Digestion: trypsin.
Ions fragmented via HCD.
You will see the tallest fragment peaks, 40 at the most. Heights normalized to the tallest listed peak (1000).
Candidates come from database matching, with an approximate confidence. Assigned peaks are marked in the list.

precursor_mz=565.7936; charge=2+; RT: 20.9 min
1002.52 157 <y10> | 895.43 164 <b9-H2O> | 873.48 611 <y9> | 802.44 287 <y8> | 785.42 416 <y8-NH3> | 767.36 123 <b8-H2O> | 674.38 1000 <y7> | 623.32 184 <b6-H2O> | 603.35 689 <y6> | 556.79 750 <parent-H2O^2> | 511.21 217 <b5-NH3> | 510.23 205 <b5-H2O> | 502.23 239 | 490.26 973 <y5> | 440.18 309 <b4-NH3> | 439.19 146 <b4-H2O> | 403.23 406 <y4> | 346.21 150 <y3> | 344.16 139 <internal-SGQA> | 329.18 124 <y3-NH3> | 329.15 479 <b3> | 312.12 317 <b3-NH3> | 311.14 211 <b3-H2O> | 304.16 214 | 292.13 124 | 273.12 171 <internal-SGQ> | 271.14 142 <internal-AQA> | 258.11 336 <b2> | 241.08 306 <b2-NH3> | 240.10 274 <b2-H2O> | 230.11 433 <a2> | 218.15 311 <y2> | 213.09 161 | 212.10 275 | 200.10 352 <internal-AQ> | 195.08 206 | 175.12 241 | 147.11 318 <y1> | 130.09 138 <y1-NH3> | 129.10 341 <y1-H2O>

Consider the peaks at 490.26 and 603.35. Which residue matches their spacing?
Subtraction gives 113.09, which matches the residue mass of leucine or isoleucine (L/I) (113.08).

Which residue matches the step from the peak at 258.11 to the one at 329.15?
A difference of 71.04 is observed; it matches alanine (A), residue mass 71.04.

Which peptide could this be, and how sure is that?
* QEAQALSGQAK, probability 99%

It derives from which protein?
Coiled-coil domain-containing protein 88B (CCDC88B, A6NC98), residues 300 to 310.

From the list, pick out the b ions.
b2 and b3.

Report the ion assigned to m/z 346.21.
The annotation at m/z 346.21 is y3, which stands for the last 3 residues (QAK), charge 1+.

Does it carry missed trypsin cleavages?
Missed sites: 0.